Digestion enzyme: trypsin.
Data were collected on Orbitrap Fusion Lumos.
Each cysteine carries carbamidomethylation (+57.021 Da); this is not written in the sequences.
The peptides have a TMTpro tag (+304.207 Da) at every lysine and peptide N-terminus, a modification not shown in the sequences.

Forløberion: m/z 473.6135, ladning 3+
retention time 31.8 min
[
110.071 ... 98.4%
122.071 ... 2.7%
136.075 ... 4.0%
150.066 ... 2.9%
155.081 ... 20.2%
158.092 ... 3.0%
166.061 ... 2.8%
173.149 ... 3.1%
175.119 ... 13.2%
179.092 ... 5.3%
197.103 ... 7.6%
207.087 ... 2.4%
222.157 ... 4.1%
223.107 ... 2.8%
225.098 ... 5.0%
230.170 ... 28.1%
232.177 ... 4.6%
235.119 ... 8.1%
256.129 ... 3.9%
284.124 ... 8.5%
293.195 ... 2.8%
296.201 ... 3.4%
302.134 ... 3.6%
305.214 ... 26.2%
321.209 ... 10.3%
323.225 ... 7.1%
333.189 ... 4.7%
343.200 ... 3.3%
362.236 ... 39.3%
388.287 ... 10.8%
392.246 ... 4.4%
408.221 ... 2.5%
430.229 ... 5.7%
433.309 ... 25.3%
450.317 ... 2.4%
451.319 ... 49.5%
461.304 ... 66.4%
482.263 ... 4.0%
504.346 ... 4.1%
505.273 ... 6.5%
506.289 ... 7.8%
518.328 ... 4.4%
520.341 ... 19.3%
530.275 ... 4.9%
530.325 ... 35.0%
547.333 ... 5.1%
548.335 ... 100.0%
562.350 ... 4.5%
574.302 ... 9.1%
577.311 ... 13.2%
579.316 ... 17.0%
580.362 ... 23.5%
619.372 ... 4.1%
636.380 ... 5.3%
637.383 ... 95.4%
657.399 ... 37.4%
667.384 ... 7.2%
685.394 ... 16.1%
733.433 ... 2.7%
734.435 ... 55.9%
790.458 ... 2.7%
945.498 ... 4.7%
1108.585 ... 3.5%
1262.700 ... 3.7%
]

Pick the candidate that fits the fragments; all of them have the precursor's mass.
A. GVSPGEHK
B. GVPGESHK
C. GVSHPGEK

GVSHPGEK, labeled C. The b and y ions that match come to 4 for A, 3 for B and 9 for C.

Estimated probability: 99%
Fragment assignments:
- 110.07: H immonium
- 155.08: internal-PG
- 197.10: internal-SH-CO
- 207.09: internal-SH-H2O
- 225.10: internal-SH
- 235.12: internal-HP
- 284.12: internal-PGE
- 305.21: tag ion
- 343.20: b4++
- 362.24: b1
- 433.31: a2
- 451.32: y1
- 461.30: b2
- 520.34: a3
- 530.33: b3-H2O
- 548.34: b3
- 562.35: y2-H2O
- 580.36: y2
- 619.37: y3-H2O
- 637.38: y3
- 657.40: a4
- 667.38: b4-H2O
- 685.39: b4
- 734.44: y4